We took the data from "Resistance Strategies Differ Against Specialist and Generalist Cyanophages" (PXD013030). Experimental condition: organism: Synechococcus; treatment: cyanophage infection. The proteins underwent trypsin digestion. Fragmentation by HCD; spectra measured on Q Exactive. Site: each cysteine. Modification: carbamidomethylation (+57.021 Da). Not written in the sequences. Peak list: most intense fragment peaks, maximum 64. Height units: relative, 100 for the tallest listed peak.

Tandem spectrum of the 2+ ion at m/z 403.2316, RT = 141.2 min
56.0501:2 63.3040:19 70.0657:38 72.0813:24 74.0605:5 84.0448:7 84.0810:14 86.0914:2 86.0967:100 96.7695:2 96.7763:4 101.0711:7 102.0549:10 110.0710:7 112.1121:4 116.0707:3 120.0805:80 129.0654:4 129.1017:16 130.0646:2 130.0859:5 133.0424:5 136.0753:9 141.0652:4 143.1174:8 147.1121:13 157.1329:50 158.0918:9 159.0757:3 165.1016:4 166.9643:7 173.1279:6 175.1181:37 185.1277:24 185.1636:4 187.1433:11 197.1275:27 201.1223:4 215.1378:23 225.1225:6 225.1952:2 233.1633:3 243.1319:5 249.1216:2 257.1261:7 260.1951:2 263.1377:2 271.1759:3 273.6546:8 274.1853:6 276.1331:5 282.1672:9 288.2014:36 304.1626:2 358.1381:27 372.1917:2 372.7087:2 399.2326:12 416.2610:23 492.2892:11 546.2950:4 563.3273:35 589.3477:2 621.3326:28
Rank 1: ALEGFLR (moderate)
Measured neutral mass: 804.449 Da
Annotation: 84.0448: immonium E-H2O, 86.0967: immonium L/I, 102.0549: immonium E, 120.0805: immonium F, 157.1329: a2, 158.0918: y1-NH3, 175.1181: y1, 185.1277: b2, 215.1378: internal LE-CO, 225.1225: internal LE-H2O, 243.1319: internal LE, 271.1759: y2-NH3, 288.2014: y2, 492.2892: y4, 621.3326: y5